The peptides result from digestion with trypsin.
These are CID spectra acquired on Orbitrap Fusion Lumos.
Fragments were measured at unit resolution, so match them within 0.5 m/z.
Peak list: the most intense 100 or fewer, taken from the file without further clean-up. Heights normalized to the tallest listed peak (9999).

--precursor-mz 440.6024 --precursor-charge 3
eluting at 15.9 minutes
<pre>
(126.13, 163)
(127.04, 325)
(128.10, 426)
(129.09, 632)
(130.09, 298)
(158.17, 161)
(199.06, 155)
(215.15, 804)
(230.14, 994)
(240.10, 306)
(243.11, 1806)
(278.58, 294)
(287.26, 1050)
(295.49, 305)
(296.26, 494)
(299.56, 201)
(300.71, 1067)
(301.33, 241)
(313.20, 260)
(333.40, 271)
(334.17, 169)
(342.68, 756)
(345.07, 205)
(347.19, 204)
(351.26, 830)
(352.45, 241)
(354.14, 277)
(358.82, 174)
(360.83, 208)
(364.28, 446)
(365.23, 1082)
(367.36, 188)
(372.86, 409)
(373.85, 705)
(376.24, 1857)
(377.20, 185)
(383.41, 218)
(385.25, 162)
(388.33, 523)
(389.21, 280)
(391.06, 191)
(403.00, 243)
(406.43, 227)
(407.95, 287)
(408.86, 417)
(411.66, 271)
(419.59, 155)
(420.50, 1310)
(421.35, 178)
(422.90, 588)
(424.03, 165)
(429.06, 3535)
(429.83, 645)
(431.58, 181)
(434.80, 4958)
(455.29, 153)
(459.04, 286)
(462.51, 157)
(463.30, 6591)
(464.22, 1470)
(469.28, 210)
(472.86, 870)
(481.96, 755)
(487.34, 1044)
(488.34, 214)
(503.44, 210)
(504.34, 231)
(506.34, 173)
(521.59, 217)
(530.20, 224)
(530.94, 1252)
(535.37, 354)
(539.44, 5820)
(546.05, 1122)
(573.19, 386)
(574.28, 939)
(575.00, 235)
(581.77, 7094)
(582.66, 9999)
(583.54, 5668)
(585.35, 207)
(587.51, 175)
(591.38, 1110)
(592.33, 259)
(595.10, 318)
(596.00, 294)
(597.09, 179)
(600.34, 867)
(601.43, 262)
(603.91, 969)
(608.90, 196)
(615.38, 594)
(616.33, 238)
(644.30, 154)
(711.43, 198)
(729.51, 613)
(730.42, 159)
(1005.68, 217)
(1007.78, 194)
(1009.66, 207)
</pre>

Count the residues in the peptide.
It has 7 residues.

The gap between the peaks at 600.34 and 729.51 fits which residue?
It works out to 129.17, which fits glutamate (E) (residue mass 129.04).

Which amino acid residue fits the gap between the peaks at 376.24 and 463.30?
Spacing 87.06 -> serine (S), residue mass 87.03.

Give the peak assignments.
376.24 [y1 +K[TMT6plex]] | 463.30 [y2 +S] | 591.38 [y3 +Q] | 360.83 [y4^2 +E] | 539.44 [y5^2 +K[TMT6plex]] | 603.91 [y6^2 +E] | 243.11 [b2 +IE] | 600.34 [b3 +K[TMT6plex]] | 300.71 [b3^2] | 729.51 [b4 +E] | 365.23 [b4^2] | 429.06 [b5^2 +Q] | 472.86 [b6^2 +S] | 574.28 [y3-NH3] | 420.50 [b5-H2O^2] | 215.15 [a2] | 434.80 [parent-H2O^3] | 377.20 [y1 iso1] | 464.22 [y2 iso1] | 592.33 [y3 iso1] | 601.43 [b3 iso1] | 730.42 [b4 iso1]

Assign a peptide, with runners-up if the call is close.
1. IEK[TMT6plex]EQSK[TMT6plex]: 99%

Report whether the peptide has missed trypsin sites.
It contains 1, located after K3.

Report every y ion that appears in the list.
y1, y2, y3, y4, y5 and y6.

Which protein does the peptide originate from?
Heterogeneous nuclear ribonucleoprotein C-like 1 (HNRNPCL1, O60812), residues 204 to 210 (not unique: other genes encoding it, 2).